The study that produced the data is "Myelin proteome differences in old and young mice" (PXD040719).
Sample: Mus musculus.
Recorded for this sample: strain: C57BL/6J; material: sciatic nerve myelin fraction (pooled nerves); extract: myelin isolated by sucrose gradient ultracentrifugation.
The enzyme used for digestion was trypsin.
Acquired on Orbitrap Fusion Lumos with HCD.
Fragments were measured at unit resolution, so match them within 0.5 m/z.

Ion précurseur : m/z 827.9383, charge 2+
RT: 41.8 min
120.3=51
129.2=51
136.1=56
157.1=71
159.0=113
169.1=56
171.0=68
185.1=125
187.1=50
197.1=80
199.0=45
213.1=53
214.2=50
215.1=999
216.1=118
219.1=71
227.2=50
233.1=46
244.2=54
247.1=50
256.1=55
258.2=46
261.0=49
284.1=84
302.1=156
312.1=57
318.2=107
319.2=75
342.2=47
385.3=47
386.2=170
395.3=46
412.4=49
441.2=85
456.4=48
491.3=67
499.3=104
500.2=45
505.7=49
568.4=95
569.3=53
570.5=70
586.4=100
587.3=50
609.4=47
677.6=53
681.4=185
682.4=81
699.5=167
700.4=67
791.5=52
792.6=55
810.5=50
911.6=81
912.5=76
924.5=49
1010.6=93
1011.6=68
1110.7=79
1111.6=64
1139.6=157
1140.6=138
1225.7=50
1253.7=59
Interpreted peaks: 215.1 [y2], 681.4 [b6-H2O], 386.2 [b3], 699.5 [b6], 1139.6 [b10], 302.1 [y3], 1140.6 [b10 13C], 499.3 [b4], 586.4 [b5], 568.4 [b5-H2O], 1010.6 [b9], 284.1 [y3-H2O], 911.6 [b8], 682.4 [b6-H2O 13C], 197.1 [y2-H2O], 1011.6 [b9 13C], 700.4 [b6 13C], 587.3 [b5 13C], 385.3 [y4-H2O], 500.2 [b4 13C]
Best match: TFHLSLPDVELTSPV
Estimated probability: 99%
Chemical formula: C76H119N17O24
Explained intensity: 52%
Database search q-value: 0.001
Protein match: Periaxin (Prx, O55103)
Protein positions: 1205-1219
Organism: Mus musculus
Peptide ends: one end was not made by the enzyme
Order taken from the database: T1-H3, P7-D8, L11-T12, P14-V15